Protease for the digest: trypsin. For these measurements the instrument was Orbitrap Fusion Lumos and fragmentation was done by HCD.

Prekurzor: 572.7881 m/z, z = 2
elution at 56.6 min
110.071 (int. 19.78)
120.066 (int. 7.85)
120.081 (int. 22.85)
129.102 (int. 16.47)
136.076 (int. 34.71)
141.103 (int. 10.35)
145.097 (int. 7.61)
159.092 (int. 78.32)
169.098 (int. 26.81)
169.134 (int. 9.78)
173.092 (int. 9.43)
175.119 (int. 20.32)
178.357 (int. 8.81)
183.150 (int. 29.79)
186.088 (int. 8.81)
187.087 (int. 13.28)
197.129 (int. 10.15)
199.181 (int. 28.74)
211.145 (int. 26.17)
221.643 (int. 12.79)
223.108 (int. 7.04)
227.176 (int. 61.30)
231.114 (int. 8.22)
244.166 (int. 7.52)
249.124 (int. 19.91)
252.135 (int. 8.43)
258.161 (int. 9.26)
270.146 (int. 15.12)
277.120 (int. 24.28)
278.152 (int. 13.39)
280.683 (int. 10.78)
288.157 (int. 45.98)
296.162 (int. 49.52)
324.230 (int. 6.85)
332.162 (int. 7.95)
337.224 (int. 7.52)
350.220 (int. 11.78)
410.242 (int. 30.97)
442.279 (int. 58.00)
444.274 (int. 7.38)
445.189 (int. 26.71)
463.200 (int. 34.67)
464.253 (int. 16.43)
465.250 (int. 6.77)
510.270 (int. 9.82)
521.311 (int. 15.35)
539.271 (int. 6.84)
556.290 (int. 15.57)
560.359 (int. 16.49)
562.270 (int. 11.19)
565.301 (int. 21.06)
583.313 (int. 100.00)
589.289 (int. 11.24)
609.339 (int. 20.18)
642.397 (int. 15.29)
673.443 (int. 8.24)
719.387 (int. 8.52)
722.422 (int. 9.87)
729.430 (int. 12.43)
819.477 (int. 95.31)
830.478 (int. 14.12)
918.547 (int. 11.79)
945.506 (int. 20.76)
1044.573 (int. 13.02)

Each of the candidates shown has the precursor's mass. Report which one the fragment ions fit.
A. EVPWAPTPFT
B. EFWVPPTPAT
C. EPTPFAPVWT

It is B, EFWVPPTPAT. Number of matched b and y ions: 1 for A, 6 for B and 1 for C.

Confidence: 98%
Peak labels: {"120.066": "y1", "120.081": "Imm-F", "159.092": "Imm-W", "173.092": "y2-H2O", "249.124": "a2", "270.146": "y3-H2O", "277.120": "b2", "278.152": "internal PPT-H2O", "288.157": "y3", "296.162": "internal PPT", "445.189": "b3-H2O", "463.200": "b3", "464.253": "internal PPTPA", "562.270": "b4", "565.301": "y6-H2O", "583.313": "y6"}